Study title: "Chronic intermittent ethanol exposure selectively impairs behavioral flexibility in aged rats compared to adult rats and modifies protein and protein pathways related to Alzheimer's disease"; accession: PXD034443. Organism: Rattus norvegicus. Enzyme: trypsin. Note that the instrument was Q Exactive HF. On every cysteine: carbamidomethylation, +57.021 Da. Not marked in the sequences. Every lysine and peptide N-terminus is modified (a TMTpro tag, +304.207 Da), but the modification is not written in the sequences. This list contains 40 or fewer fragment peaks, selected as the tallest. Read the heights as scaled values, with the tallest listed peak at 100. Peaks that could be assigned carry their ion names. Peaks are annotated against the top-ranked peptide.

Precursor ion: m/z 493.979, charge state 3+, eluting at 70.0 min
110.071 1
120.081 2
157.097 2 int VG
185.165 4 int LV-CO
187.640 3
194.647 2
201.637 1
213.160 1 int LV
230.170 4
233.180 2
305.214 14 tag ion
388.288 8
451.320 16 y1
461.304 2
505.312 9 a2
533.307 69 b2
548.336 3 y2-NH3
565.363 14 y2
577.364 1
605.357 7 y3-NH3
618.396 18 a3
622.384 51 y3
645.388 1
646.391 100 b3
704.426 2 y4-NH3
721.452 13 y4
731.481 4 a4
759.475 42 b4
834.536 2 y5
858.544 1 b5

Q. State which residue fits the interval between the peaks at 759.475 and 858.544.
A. The distance between the peaks is 99.069, which fits the residue mass of valine (V), 99.068.

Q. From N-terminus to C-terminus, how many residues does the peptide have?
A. Length: 8 residues.

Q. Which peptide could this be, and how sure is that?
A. PMILVGNK (confidence 99%)